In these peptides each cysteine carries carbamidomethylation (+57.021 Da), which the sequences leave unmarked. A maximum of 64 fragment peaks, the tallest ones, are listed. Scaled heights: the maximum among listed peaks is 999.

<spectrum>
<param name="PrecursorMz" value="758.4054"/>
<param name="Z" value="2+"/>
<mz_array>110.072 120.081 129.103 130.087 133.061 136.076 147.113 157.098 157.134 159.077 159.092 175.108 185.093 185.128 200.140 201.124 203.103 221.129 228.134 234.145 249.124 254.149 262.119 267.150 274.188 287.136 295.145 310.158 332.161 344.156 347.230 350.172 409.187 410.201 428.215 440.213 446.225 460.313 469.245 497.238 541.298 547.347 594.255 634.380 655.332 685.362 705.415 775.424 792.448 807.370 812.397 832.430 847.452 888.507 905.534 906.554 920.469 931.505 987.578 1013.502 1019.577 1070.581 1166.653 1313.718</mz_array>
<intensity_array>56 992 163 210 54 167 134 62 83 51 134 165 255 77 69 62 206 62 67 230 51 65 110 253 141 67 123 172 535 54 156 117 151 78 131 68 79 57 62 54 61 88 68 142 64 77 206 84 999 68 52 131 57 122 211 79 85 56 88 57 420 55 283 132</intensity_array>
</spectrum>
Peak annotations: 792.45 (y8), 120.08 (imm. F), 332.16 (b3-H2O), 1019.58 (y10), 1166.65 (y11), 185.09 (b2-H2O), 267.15 (internal-FF-CO), 234.15 (y2), 905.53 (y9), 130.09 (y1-NH3), 705.42 (y7), 203.10 (b2), 175.11 (a2), 129.10 (y1-H2O), 347.23 (y3), 409.19 (internal-FFN), 634.38 (y6), 147.11 (y1), 1313.72 (y12), 295.15 (internal-FF), 888.51 (y9-NH3), 350.17 (b3), 262.12 (internal-FN), 547.35 (y5), 775.42 (y8-NH3), 200.14 (internal-NI-CO), 594.26 (b5-NH3), 228.13 (internal-NI), 201.12 (internal-IS), 469.25 (a4), 221.13 (internal-TF-CO), 460.31 (y4), 497.24 (b4), 249.12 (internal-TF), 159.08 (internal-SA)
Possible identities:
1. TTFFNISASSLISK (0.99)
Modified residues: none
Formula: C69H110N16O22
Matched intensity: 75%
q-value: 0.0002
Organism: Trypanosoma brucei
Observed mass: 1514.796 Da

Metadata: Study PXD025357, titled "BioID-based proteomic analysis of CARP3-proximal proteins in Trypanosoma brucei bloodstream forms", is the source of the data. The sample originates from Trypanosoma brucei. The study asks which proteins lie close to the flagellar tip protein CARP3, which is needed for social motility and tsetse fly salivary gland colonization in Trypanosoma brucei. Sample details: material: cells; time: bloodstream form. Protein digestion was performed with trypsin. Spectra from Q Exactive. Note that fragments of known charge are reported as if singly charged.